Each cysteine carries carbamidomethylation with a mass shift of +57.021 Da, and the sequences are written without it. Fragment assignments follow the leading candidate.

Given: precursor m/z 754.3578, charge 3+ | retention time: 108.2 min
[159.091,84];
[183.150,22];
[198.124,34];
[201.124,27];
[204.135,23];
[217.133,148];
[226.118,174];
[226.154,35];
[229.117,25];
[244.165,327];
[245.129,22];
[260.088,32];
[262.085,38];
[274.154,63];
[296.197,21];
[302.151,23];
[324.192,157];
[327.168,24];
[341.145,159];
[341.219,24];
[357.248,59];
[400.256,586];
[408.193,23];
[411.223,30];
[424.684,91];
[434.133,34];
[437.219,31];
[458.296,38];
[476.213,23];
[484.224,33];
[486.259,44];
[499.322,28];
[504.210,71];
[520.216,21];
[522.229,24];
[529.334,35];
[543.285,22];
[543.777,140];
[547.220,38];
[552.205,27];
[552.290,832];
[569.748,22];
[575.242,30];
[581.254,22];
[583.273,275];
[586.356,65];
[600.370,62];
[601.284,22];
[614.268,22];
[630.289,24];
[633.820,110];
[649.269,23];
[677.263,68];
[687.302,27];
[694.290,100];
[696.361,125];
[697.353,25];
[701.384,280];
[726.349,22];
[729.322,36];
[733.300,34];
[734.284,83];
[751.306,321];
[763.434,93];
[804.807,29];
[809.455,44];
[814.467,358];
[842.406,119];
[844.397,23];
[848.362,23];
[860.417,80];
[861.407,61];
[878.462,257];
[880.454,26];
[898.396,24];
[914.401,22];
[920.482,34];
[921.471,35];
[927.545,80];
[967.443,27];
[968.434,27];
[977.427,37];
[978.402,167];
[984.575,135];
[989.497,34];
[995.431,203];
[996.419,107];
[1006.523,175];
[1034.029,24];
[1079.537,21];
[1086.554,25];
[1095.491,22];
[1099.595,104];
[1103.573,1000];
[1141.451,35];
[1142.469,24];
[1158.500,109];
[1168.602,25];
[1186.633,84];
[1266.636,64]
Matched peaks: 198.124 PQ-CO internal | 201.124 DL-CO internal | 217.133 PF-CO internal | 226.118 PQ internal | 226.154 y2-H2O | 229.117 DL internal | 244.165 y2 | 245.129 PF internal | 262.085 b2 | 302.151 FGP internal | 341.145 PQD internal | 357.248 y3 | 408.193 PFY internal | 434.133 b4 | 458.296 y4 | 504.210 YPQD internal | 529.334 y5 | 543.285 y10-H2O(2+) | 543.777 y10-NH3(2+) | 547.220 b5 | 552.290 y10(2+) | 575.242 PQDYA internal | 600.370 y6 | 630.289 b6-CH4SO | 633.820 y11(2+) | 677.263 b6-NH3 | 694.290 b6 | 733.300 b7-H2O | 734.284 b7-NH3 | 751.306 b7 | 763.434 y7 | 848.362 b8 | 878.462 y8 | 977.427 b9-H2O | 978.402 b9-NH3 | 989.497 y9-NH3 | 995.431 b9 | 1006.523 y9 | 1086.554 y10-NH3 | 1103.573 y10 | 1158.500 b10 | 1266.636 y11
What it could be:
1. NM(ox)GDLFGPFYPQDYAATLPK [0.99]
PTMs: oxidation on M2 | Elemental formula: C105H149N23O31S | Calculated monoisotopic mass: 2260.0511 Da | Precursor error: +0.2 ppm | Explained intensity: 58% | From protein: Transcription factor 20 (TCF20, Q9UGU0) | Observed mass: 2260.052 Da

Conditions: The material is from Homo sapiens. Sample conditions: strain: U2OS; treatment: hydroxyurea; time: 2 h; extract: His10-SUMO-2 conjugate purification (denaturing). Digestion was done with trypsin. Fragmented by HCD.